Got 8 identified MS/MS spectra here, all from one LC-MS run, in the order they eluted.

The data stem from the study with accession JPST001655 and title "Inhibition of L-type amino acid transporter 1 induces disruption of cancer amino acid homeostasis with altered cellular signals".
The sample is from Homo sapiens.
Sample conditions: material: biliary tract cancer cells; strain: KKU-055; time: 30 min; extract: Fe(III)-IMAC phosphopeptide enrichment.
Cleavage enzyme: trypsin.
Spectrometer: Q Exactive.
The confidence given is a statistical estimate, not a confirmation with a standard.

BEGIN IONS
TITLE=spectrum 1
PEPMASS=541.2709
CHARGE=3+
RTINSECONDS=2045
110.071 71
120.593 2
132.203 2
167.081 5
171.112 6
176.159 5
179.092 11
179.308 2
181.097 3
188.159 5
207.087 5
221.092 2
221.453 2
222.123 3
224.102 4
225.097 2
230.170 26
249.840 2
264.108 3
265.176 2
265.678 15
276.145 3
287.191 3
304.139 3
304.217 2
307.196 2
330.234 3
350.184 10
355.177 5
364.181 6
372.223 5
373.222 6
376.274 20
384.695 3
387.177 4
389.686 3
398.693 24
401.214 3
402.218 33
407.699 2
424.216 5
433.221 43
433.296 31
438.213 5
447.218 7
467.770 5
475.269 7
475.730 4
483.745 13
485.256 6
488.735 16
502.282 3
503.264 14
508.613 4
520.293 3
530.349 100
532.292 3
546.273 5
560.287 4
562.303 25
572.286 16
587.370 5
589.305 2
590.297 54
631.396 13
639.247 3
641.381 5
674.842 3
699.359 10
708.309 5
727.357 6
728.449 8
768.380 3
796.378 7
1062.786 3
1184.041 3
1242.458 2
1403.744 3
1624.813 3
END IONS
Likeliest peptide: (tmt)-GDTSHS(ph)PTPGK(tmt) (99%)
Backbone bonds with an ion: 10 of 10 | Taxon: Homo sapiens
Peak identities: 530.349 y(3), 110.071 imm H, 590.297 b(4), 402.218 b(2), 433.296 y(2), 230.170 intact tag, 562.303 a(4), 398.693 b(6)-H3PO4++, 376.274 y(1), 572.286 b(4)-H2O, 265.678 y(3)++, 503.264 b(3), 631.396 y(4), 699.359 a(5), 728.449 y(5), 447.218 b(7)-H3PO4++, 796.378 b(6)-H3PO4, 475.269 a(3), 364.181 b(5)++, 485.256 b(3)-H2O, 727.357 b(5), 355.177 b(5)-H2O++, 207.087 int SH-H2O, 467.770 y(7)-H3PO4++, 546.273 b(9)-H3PO4++, 508.613 precursor-H3PO4+++, 287.191 b(1), 225.097 int SH, 307.196 y(4)-H2O++

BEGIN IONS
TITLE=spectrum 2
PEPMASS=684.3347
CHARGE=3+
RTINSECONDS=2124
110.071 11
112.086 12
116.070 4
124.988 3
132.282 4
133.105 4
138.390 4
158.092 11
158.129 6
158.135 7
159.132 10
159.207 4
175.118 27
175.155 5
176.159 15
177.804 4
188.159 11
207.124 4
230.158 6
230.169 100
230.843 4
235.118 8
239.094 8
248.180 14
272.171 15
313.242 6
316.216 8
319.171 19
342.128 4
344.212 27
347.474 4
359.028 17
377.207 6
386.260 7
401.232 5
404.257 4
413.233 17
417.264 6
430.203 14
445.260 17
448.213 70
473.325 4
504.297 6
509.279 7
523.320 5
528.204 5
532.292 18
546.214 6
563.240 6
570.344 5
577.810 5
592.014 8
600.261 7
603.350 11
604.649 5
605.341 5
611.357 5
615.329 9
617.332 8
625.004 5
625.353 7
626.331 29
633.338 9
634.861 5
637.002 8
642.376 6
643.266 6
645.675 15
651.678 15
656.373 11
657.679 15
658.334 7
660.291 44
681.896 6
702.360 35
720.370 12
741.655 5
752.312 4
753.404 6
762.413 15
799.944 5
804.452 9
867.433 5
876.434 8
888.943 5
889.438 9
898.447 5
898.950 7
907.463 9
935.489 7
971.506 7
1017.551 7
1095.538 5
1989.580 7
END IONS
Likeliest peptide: (tmt)-NTSTS(ph)PHK(tmt)PDEGSR (98%)
Backbone bonds with an ion: 12 of 13 | Taxon: Homo sapiens
Peak identities: 230.169 intact tag, 448.213 y(4), 660.291 y(6), 702.360 b(5)-H3PO4, 626.331 y(9)++, 344.212 b(1), 175.118 y(1), 319.171 y(3), 532.292 b(3), 445.260 b(2), 651.678 precursor-H3PO4+++, 430.203 y(4)-H2O, 112.086 imm R-NH3, 110.071 imm H, 158.092 y(1)-NH3, 633.338 b(4), 804.452 int PHK(tmt)PD, 615.329 b(4)-H2O, 316.216 a(1), 617.332 y(9)-H2O++, 235.118 int PH, 1017.551 y(7), 509.279 y(7)++, 417.264 a(2), 546.214 y(5)-NH3, 504.297 a(3), 753.404 b(10)-H3PO4++, 643.266 y(6)-NH3, 563.240 y(5), 570.344 int K(tmt)PD, 577.810 y(8)++, 605.341 a(4), 207.124 int PH-CO, 342.128 int PDE

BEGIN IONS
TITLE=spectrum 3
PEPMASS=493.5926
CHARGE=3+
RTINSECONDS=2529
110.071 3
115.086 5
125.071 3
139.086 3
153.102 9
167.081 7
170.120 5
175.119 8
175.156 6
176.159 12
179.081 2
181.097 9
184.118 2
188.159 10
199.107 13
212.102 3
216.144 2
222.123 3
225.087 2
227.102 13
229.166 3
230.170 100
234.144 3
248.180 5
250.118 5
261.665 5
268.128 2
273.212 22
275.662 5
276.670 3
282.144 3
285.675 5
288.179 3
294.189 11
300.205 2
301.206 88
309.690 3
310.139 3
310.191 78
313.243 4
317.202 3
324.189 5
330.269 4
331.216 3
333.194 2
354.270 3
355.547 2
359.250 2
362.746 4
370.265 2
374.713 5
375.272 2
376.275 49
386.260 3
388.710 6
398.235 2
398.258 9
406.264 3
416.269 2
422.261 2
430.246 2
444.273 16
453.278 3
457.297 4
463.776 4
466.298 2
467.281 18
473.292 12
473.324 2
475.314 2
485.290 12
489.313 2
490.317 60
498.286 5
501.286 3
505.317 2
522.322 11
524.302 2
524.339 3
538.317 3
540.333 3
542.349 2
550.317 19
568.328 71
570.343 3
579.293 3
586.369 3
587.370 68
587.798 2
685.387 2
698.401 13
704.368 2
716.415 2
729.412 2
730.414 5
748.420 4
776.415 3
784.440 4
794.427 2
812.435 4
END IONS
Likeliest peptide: (tmt)-APST(ph)PEPNK(tmt) (95%)
Backbone bonds with an ion: 7 of 8 | Taxon: Homo sapiens
Peak identities: 230.170 intact tag, 301.206 b(1), 568.328 b(4)-H3PO4, 587.370 y(3), 490.317 y(2), 376.275 y(1), 273.212 a(1), 467.281 b(3)-H2O, 199.107 int PE-CO, 227.102 int PE, 698.401 y(4)-H2O, 473.292 y(2)-NH3, 485.290 b(3), 294.189 y(3)++, 398.258 b(2), 285.675 y(3)-NH3++, 457.297 a(3), 212.102 int PN, 570.343 y(3)-NH3, 716.415 y(4), 370.265 a(2), 794.427 b(6)-H3PO4, 398.235 y(5)-H2O++, 359.250 y(1)-NH3

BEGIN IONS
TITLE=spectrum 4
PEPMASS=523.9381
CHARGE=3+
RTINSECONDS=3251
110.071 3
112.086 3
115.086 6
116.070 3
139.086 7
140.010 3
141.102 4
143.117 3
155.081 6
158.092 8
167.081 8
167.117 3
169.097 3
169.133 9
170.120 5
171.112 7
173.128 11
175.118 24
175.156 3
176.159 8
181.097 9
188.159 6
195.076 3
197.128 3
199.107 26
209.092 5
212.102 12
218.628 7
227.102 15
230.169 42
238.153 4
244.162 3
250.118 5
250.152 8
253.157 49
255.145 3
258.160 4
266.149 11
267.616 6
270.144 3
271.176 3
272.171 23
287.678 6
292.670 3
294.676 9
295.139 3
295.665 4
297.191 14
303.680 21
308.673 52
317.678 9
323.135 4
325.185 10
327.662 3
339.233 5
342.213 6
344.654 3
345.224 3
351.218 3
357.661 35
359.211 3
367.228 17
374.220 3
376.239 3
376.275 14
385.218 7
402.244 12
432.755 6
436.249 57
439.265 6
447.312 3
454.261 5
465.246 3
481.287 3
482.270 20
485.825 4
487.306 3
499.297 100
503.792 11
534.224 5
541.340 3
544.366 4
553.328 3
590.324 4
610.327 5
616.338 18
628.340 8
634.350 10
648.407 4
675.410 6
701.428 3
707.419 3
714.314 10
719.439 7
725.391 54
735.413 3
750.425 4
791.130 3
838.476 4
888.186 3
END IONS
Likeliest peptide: (tmt)-HS(ph)PTLPEPGGLR (99%)
Backbone bonds with an ion: 9 of 11 | Taxon: Homo sapiens
Peak identities: 499.297 y(5), 436.249 b(2)-H3PO4, 725.391 y(7), 230.169 intact tag, 357.661 b(4)-H2O++, 199.107 int PT, 175.118 y(1), 482.270 y(5)-NH3, 367.228 b(1), 227.102 int PE, 212.102 int PGG, 402.244 y(4), 634.350 b(4)-H3PO4, 325.185 int PGGL, 714.314 b(4)-H2O, 317.678 b(4)-H3PO4++, 181.097 int PT-H2O, 250.152 y(5)++, 628.340 y(6), 158.092 y(1)-NH3, 218.628 b(2)-H3PO4++, 171.112 int GL, 385.218 y(4)-NH3, 155.081 int PG, 267.616 b(2)++, 339.233 a(1), 610.327 y(6)-H2O, 534.224 b(2), 209.092 int PE-H2O, 838.476 y(8), 112.086 imm R-NH3, 110.071 imm H, 345.224 y(3), 143.117 int GL-CO, 271.176 y(2)-NH3, 374.220 b(5)-H3PO4++

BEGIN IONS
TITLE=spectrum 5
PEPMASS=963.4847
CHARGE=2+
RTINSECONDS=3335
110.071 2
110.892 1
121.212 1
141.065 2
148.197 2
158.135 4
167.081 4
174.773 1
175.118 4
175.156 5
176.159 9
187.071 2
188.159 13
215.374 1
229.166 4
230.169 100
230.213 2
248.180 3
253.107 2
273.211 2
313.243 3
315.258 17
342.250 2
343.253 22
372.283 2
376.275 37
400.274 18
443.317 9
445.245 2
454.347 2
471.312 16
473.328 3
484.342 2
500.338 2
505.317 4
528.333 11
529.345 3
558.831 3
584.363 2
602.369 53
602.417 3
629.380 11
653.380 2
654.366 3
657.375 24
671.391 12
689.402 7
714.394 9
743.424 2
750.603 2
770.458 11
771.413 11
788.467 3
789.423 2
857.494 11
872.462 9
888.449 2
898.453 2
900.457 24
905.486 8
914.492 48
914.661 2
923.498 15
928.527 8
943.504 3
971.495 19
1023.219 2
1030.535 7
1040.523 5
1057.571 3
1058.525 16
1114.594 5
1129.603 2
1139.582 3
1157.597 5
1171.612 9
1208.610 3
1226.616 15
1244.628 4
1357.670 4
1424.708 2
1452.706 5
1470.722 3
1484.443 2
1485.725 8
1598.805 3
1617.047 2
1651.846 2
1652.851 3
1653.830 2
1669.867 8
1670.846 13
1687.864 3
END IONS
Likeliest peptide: (tmt)-LGAGEGGEASVS(ph)PEK(tmt) (98%)
Backbone bonds with an ion: 14 of 14 | Taxon: Homo sapiens
Peak identities: 230.169 intact tag, 602.369 y(3), 914.492 precursor-H3PO4++, 376.275 y(1), 657.375 b(5), 900.457 b(8), 343.253 b(1), 971.495 b(9), 400.274 b(2), 315.258 a(1), 1058.525 b(10), 471.312 b(3), 1226.616 b(12)-H3PO4, 671.391 y(4)-H3PO4, 629.380 a(5), 857.494 y(6)-H3PO4, 528.333 b(4), 770.458 y(5)-H3PO4, 771.413 b(7), 443.317 a(3), 714.394 b(6), 872.462 a(8), 1171.612 y(10)-H3PO4, 928.527 y(7)-H3PO4, 1485.725 y(14)-H3PO4, 1030.535 a(10), 1114.594 y(9)-H3PO4, 1040.523 b(10)-H2O, 1157.597 b(11), 1452.706 b(14)-H3PO4, 505.317 y(2), 1357.670 y(12)-H3PO4, 1139.582 b(11)-H2O, 1057.571 y(8)-H3PO4, 943.504 a(9), 1129.603 a(11), 187.071 int GE, 743.424 a(7), 372.283 a(2), 584.363 y(3)-H2O, 500.338 a(4)

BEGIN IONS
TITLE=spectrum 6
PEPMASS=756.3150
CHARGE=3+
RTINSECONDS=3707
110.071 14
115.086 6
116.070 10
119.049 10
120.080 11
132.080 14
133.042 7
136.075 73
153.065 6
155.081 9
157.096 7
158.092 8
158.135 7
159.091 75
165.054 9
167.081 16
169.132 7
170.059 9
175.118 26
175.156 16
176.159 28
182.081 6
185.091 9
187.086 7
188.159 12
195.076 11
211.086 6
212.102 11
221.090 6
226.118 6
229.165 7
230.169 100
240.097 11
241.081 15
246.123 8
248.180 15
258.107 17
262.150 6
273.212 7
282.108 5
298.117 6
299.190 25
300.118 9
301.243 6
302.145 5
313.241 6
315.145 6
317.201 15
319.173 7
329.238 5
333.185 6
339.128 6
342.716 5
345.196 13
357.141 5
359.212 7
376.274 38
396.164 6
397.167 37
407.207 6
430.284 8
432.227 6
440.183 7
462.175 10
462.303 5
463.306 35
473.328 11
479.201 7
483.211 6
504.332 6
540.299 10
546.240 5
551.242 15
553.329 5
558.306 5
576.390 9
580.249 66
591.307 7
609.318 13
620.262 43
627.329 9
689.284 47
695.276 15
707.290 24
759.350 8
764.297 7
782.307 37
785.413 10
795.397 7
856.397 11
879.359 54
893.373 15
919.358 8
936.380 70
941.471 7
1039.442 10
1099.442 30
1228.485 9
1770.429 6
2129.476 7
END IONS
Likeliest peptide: (tmt)-S(ph)PGSSWQEYGPSDTC(cam)GSR (95%); or (tmt)-SPGSS(ph)WQEYGPSDTC(cam)GSR (5%)
Backbone bonds with an ion: 13 of 17 | Taxon: Homo sapiens
Peak identities, assuming the first: 230.169 intact tag, 159.091 imm W, 136.075 imm Y, 936.380 y(9), 580.249 y(5), 879.359 y(8), 620.262 b(4)-H2O, 782.307 y(7), 397.167 b(1), 1099.442 y(10), 175.118 y(1), 707.290 b(5)-H2O, 258.107 int QE, 167.081 int PS-H2O, 551.242 b(3), 695.276 y(6), 893.373 b(6)-H2O, 240.097 int QE-H2O, 540.299 b(4)-H3PO4, 1039.442 b(7), 462.175 y(4)-NH3, 1228.485 y(11), 185.091 int PS, 300.118 int PSD, 155.081 int PG, 627.329 b(5)-H3PO4, 158.092 y(1)-NH3, 919.358 y(9)-NH3, 479.201 y(4), 133.042 imm C(cam), 157.096 int PS-CO, 764.297 y(7)-H2O, 440.183 y(8)++, 941.471 b(7)-H3PO4, 319.173 y(3), 315.145 int WQ, 262.150 y(2), 221.090 int YG, 357.141 int GPSD, 302.145 y(3)-NH3, 282.108 int PSD-H2O

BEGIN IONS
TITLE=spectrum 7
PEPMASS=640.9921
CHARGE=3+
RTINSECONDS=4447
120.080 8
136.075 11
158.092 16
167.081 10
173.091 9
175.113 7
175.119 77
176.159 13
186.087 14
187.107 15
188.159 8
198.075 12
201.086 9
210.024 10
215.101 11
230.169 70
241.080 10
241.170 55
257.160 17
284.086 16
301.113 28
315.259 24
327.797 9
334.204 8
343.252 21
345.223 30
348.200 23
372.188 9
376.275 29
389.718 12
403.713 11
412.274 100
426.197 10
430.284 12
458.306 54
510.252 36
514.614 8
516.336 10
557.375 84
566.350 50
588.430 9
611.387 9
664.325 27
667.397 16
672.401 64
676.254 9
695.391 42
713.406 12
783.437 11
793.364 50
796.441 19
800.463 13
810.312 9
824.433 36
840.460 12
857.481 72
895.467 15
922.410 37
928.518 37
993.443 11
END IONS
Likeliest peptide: (tmt)-IS(ph)PGEEAAGQDVLAVR (99%)
Backbone bonds with an ion: 13 of 15 | Taxon: Homo sapiens
Peak identities: 412.274 b(2)-H3PO4, 557.375 y(5), 175.119 y(1), 857.481 y(8), 230.169 intact tag, 672.401 y(6), 458.306 y(4), 793.364 b(5), 566.350 b(4)-H3PO4, 695.391 b(5)-H3PO4, 928.518 y(9), 922.410 b(6), 510.252 b(2), 824.433 b(6)-H3PO4, 345.223 y(3), 301.113 int GQD, 664.325 b(4), 315.259 a(1), 343.252 b(1), 257.160 y(2)-NH3, 158.092 y(1)-NH3, 895.467 b(7)-H3PO4, 187.107 int DV-CO, 186.087 int GQ, 800.463 y(7), 840.460 y(8)-NH3, 215.101 int DV, 993.443 b(7), 783.437 y(7)-NH3, 173.091 int EA-CO, 201.086 int EA

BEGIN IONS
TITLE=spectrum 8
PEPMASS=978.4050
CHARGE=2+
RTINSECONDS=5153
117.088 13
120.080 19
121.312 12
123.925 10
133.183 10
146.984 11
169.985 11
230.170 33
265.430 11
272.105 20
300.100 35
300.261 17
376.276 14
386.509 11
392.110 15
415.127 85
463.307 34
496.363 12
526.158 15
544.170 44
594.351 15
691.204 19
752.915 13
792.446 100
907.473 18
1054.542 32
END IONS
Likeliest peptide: (ac)-MS(ph)GDEM(ox)IFDPTMSK(tmt) (99%)
Backbone bonds with an ion: 6 of 13 | Taxon: Homo sapiens
Peak identities: 792.446 y(5), 415.127 b(4)-H3PO4, 544.170 b(5)-H3PO4, 300.100 b(3)-H3PO4, 463.307 y(2), 230.170 intact tag, 1054.542 y(7), 120.080 imm F, 691.204 b(6)-H3PO4, 907.473 y(6), 594.351 y(3), 392.110 int DEM(ox), 376.276 y(1)